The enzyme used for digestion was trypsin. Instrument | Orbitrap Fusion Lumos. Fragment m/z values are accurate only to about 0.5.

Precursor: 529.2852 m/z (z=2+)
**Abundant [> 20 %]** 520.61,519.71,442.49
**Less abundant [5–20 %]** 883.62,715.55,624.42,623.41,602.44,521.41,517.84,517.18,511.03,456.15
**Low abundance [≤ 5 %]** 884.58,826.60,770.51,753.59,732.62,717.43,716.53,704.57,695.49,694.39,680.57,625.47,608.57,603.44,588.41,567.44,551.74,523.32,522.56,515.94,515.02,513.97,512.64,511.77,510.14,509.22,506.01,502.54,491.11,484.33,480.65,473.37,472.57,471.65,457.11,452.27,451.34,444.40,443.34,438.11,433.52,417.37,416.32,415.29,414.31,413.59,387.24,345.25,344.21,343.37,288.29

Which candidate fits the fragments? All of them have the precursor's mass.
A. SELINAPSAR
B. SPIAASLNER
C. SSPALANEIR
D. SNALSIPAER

Option: C; peptide: SSPALANEIR.

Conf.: 0.99
What each peak is: y5 = 602.44, y6 +L = 715.55, y8++ +PA = 442.49, b7-H2O = 623.41, b7-NH3 = 624.42, precursor-H2O++ = 520.61, y5 iso1 = 603.44, b7-NH3 iso1 = 625.47